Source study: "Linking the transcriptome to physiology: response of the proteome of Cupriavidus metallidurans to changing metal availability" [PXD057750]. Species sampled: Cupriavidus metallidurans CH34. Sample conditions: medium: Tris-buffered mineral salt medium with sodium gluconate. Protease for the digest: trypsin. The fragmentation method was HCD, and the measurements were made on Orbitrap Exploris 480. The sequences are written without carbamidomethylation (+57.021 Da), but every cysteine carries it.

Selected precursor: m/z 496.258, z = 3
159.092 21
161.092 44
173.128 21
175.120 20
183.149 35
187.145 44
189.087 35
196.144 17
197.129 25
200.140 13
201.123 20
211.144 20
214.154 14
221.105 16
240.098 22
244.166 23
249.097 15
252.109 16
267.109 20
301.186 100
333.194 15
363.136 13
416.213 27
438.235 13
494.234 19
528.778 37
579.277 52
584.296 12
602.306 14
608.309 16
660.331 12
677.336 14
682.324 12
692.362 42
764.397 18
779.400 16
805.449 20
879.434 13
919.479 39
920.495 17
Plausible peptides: {"STIEHNLLYDGPK": "99%"}
Modifications: none; Chemical formula: C66H103N17O22; Matched intensity: 53%; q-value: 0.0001; Protein's organism: Cupriavidus metallidurans; Neutral mass: 1485.752 Da
Fragment annotation:
159.092 21 ?
161.092 44 a2+
173.128 21 ?
175.120 20 ?
183.149 35 ?
187.145 44 ?
189.087 35 b2+
196.144 17 ?
197.129 25 ?
200.140 13 ?
201.123 20 ?
211.144 20 ?
214.154 14 ?
221.105 16 ?
240.098 22 ?
244.166 23 y2+
249.097 15 int EH-H2O
252.109 16 int HN
267.109 20 int EH
301.186 100 y3+
333.194 15 ?
363.136 13 ?
416.213 27 y4+
438.235 13 ?
494.234 19 int IEHN
528.778 37 y9++
579.277 52 y5+
584.296 12 y10-H2O++
602.306 14 ?
608.309 16 ?
660.331 12 ?
677.336 14 ?
682.324 12 b6+
692.362 42 y6+
764.397 18 ?
779.400 16 ?
805.449 20 y7+
879.434 13 ?
919.479 39 y8+
920.495 17 ?